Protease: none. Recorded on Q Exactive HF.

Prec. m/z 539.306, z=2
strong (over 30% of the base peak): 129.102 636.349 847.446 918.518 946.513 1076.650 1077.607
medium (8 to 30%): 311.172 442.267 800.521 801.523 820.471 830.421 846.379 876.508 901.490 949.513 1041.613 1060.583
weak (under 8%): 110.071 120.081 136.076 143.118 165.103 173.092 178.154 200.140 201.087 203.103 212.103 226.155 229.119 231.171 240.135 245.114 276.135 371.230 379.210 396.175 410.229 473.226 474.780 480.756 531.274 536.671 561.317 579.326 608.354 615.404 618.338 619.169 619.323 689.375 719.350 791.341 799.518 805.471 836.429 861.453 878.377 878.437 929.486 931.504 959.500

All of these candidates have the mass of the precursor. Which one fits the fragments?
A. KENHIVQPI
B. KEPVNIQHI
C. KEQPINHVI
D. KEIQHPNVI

Choice D, KEIQHPNVI. Looking at matched b and y ions, we get 3 for A, 3 for B, 5 for C and 9 for D.

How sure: very strong, 99%
Ions assigned: 110.071 imm. H, 231.171 y2, 240.135 b2-18, 311.172 PNV internal, 371.230 b3, 379.210 IQH internal, 442.267 y4, 579.326 y5, 608.354 a5, 618.338 b5-18, 619.323 b5-17, 636.349 b5, 820.471 y7, 830.421 b7-17, 847.446 b7, 918.518 a8, 929.486 b8-17, 931.504 y8-18, 946.513 b8, 949.513 y8, 1077.607 precursor